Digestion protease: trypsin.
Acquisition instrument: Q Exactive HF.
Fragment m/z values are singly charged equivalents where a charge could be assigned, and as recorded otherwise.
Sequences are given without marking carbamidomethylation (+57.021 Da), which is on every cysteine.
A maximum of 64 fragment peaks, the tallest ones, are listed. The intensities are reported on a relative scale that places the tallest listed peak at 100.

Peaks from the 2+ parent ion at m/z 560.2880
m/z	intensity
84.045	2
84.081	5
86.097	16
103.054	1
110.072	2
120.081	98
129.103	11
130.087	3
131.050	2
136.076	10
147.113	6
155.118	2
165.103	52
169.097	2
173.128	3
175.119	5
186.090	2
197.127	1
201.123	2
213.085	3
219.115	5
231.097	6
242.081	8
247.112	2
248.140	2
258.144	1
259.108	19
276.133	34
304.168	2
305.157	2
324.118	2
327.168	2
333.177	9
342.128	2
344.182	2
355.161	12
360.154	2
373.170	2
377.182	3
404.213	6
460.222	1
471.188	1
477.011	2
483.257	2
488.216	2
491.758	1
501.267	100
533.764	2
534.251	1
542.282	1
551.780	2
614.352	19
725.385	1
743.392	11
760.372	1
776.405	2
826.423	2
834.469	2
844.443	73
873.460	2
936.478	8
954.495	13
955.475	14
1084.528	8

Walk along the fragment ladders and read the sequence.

A precursor at m/z 560.2880 with charge 2+ means a neutral mass of 1118.561 Da.

Starting from water plus a proton (19.018), the y series reads from the C-terminus:
y1 147.113: +128.095 = K
y? 333.177: +186.064 = perhaps W, or A + D, or E + G (order unknown)
y? 404.213: +71.036 = A
y? 501.267: +97.054 = P
y? 614.352: +113.085 = L/I
y? 743.392: +129.040 = E
y? 844.443: +101.051 = T
The last y ion falls 275.13 short of MH+, which corresponds to perhaps F + Q, or K + M(+15.99) (order unknown)

b series | from N-terminus | start H+ (1.007):
b2 276.133: +275.126 = perhaps F + Q, or K + M(+15.99) (order unknown)
b3 377.182: +101.049 = T

These singly charged ions give only part of the sequence: [gap 275.126]TELPA[gap 186.064]K. Leu and Ile weigh the same, so both are written L.

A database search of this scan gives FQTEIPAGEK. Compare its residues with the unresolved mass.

275.126 = FQ (calculated 275.127)
186.064 = GE (calculated 186.064)
The whole peptide comes to 1118.561 Da, against 1118.561 measured.

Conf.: 0.99
Marked peaks:
* 147.113 = y1
* 333.177 = y3
* 404.213 = y4
* 501.267 = y5
* 614.352 = y6
* 743.392 = y7
* 844.443 = y8
* 276.133 = b2
* 377.182 = b3
* 129.103 = y1-H2O
* 130.087 = y1-NH3
* 258.144 = y2-H2O
* 483.257 = y5-H2O
* 725.385 = y7-H2O
* 954.495 = y9-H2O
* 955.475 = y9-NH3
* 259.108 = b2-NH3
* 360.154 = b3-NH3
* 488.216 = b4-H2O
* 248.140 = a2
* 551.780 = precursor-NH3(2+)
* 169.097 = int. PA
* 213.085 = int. TE-H2O
* 231.097 = int. TE
* 344.182 = int. TEI
* 355.161 = int. PAGE
* 84.045 = imm. E-H2O
* 84.081 = imm. K-NH3
* 86.097 = imm. L/I
* 120.081 = imm. F